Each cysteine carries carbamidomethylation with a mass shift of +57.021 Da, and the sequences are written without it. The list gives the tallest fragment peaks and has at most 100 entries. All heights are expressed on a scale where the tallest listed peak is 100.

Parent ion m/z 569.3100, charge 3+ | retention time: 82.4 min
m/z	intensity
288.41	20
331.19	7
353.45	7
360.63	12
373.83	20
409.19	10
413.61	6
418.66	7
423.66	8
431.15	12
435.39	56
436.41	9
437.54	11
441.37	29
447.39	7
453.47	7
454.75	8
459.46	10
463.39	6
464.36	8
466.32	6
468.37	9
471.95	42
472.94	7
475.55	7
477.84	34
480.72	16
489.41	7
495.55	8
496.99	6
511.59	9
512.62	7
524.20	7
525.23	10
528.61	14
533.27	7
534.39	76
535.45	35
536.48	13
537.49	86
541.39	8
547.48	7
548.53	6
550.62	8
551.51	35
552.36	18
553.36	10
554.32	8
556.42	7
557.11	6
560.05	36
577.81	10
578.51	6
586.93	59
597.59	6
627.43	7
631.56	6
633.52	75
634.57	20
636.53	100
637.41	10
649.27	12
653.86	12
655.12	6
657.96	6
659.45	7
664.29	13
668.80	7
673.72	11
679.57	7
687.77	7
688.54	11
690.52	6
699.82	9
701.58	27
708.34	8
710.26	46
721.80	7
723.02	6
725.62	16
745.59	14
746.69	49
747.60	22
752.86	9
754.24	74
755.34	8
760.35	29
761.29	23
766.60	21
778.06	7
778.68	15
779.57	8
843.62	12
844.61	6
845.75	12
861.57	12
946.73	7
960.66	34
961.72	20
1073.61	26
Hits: {"DAGSSDNITVIVVFLR": 0.99}
Modifications: none
Elemental formula: C75H124N20O25
Intensity explained: 51%
Bond coverage: 10 of 15
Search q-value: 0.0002
Source protein: Protein phosphatase 1E (Ppm1e, Q80TL0)
Protein positions: 471-486
Organism: Mus musculus
Observed mass: 1704.908 Da
Labelled peaks: 288.41 = y(2)+ | 331.19 = b(4)+ | 435.39 = y(3)+ | 436.41 = y(3)+ M+1 | 471.95 = b(10)-H2O++ | 533.27 = b(6)+ | 534.39 = y(4)+ | 535.45 = y(4)+ M+1 | 537.49 = b(11)++ | 586.93 = b(12)++ | 633.52 = y(5)+ | 634.57 = y(5)+ M+1 | 636.53 = b(13)++ | 688.54 = y(12)++ | 710.26 = b(14)++ | 746.69 = y(6)+ | 747.60 = y(6)+ M+1 | 760.35 = b(8)+ | 766.60 = b(15)++ | 845.75 = y(7)+ | 861.57 = b(9)+ | 946.73 = y(8)+ | 960.66 = b(10)+ | 961.72 = b(10)+ M+1 | 1073.61 = b(11)+

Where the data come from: Source species: Mus musculus. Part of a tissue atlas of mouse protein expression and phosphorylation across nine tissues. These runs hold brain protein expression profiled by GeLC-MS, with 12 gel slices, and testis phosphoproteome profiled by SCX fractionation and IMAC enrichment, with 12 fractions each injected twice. Recorded for this sample: run type: fraction series; material: brain; extract: whole proteome, in-gel tryptic digest; fraction: 6. Peptides were generated by digestion with trypsin. Acquisition details: instrument LTQ Orbitrap, fragmentation CID. Fragment masses are of low resolution, good to about 0.5 m/z.